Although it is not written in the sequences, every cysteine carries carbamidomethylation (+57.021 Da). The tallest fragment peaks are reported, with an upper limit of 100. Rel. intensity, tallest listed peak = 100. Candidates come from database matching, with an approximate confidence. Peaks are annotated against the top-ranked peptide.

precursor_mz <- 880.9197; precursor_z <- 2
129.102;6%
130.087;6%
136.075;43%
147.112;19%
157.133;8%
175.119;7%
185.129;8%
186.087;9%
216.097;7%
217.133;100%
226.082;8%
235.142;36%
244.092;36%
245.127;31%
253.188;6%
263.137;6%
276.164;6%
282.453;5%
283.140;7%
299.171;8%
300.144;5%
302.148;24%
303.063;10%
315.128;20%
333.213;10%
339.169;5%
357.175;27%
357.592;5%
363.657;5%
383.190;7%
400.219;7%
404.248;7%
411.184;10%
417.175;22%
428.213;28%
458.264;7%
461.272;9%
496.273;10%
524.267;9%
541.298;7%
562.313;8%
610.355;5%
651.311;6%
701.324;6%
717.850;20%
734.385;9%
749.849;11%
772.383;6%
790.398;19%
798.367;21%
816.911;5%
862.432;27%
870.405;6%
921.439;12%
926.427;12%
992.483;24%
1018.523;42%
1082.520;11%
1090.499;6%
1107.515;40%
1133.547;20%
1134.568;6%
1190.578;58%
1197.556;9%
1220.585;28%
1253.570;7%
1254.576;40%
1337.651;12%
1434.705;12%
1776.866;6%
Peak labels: 175.119 [y1], 276.164 [y2], 651.311 [y5], 798.367 [y6], 926.427 [y7], 1082.520 [y9], 1197.556 [y10], 1254.576 [y11], 701.324 [y12++], 749.849 [y13++], 263.137 [b2], 458.264 [y4-CH4SO], 734.385 [y6-CH4SO], 862.432 [y7-CH4SO], 1018.523 [y9-CH4SO], 1133.547 [y10-CH4SO], 1190.578 [y11-CH4SO], 1337.651 [y12-CH4SO], 1434.705 [y13-CH4SO], 717.850 [y13-CH4SO++], 790.398 [y14-H2O++], 245.127 [b2-H2O], 235.142 [a2], 302.148 [int PFG], 417.175 [int PFGN(+0.98)], 136.075 [immonium Y], 1134.568 [y10-CH4SO M+1]
Best hit: YVPFGN(+0.98)GVQFEM(+15.99)VTR
Confidence: 99%
Theoretical neutral mass: 1759.8240 Da
Mass error: +0.5 ppm
Cleavages seen: 10 of 14

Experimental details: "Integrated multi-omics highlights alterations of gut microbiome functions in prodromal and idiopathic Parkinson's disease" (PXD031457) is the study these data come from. Fecal proteins reduced (DTT), alkylated (iodoacetamide), SP3 bead clean-up, trypsin digestion, two peptide elution fractions; nanoLC on Acclaim PepMap C18 coupled via TriVersa NanoMate to Q Exactive HF, full MS 350-1550 m/z at 120,000 resolution, label-free. Sample conditions: organism: human gut metagenome; material: feces. Digest: trypsin. The measurements were made on Q Exactive HF.